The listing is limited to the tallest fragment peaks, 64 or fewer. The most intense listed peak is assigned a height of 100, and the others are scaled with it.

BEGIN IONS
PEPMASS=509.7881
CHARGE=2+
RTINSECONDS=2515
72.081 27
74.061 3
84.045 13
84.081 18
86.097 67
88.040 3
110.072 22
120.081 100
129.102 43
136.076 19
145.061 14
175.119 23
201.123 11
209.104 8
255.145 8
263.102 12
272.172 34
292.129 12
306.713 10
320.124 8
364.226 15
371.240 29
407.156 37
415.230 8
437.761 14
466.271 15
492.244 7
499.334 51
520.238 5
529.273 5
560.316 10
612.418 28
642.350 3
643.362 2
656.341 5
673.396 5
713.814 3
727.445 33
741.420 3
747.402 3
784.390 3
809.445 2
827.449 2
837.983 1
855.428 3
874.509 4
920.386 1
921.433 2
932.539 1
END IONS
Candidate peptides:
- SGFDIKVPR - high, 99%
Chemical formula: C46H75N13O13 | Calculated monoisotopic mass: 1017.5607 Da | Mass error: +0.9 ppm | Matched intensity: 77% | Bond coverage: 8 of 8 | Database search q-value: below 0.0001 | From protein: Cytoplasmic FMR1-interacting protein 1 (Cyfip1, Q7TMB8) | Location: 541-549 | Neutral mass: 1017.562 Da | Stretches of unproven order: none
Fragment matches: 175.119 [y1], 272.172 [y2], 371.240 [y3], 499.334 [y4], 612.418 [y5], 306.713 [y5++], 727.445 [y6], 364.226 [y6++], 874.509 [y7], 437.761 [y7++], 466.271 [y8++], 145.061 [b2], 292.129 [b3], 407.156 [b4], 520.238 [b5], 747.402 [b7], 255.145 [y2-NH3], 492.244 [a5], 263.102 [int FD], 320.124 [int GFD], 72.081 [imm(V)], 84.081 [imm(K-NH3)], 86.097 [imm(L/I)], 88.040 [imm(D)], 120.081 [imm(F)]
Further peaks fit a co-eluting peptide: RQELEQALGIRNT (3+), giving 560.316 [y5], 673.396 [y6], 784.390 [b6], 855.428 [b7]

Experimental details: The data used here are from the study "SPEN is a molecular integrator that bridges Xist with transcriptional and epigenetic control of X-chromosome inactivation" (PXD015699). organism=Mus musculus. The sample: material: nuclear extract; extract: GFP-trap immunoprecipitate. Protein digestion was performed with trypsin. Tandem mass spectra were obtained on Q Exactive HF-X by means of HCD fragmentation.